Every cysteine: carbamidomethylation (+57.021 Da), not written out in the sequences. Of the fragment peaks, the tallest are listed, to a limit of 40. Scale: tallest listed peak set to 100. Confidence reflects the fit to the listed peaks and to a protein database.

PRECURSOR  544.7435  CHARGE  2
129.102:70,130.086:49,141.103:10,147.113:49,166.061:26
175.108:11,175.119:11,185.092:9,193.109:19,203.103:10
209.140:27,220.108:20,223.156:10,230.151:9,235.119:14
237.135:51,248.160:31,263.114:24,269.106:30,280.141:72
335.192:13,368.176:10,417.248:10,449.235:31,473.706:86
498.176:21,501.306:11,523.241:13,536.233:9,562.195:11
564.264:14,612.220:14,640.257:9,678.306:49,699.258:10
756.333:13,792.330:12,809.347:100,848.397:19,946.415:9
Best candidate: [+43.0058]-VHMNDNSTK [secure]
Mods: carbamylation on the N-terminus; Precursor error: +0.7 ppm; Matched intensity: 66%; Source protein: Amyloid beta A4 precursor protein-binding family B member 1-interacting protein (APBB1IP, Q7Z5R6); Protein positions: 182-190; Taxon: Homo sapiens; Observed mass: 1087.472 Da
Explained peaks: [(147.113, "y1"), (248.160, "y2"), (335.192, "y3"), (449.235, "y4"), (564.264, "y5"), (678.306, "y6"), (809.347, "y7"), (473.706, "y8^2"), (280.141, "b2"), (263.114, "b4^2"), (640.257, "b5"), (129.102, "y1-H2O"), (130.086, "y1-NH3"), (230.151, "y2-H2O"), (536.233, "precursor-NH3^2"), (269.106, "int HM"), (498.176, "int HMND")]

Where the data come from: Source organism: Homo sapiens. Sample conditions: clinical group: histologically normal; time: adult; material: monocytes; extract: basic reversed-phase peptide fractionation; method: basic reversed-phase fractionation, LTQ Orbitrap Elite; fraction: 08. Digested with trypsin. Fragmentation: HCD.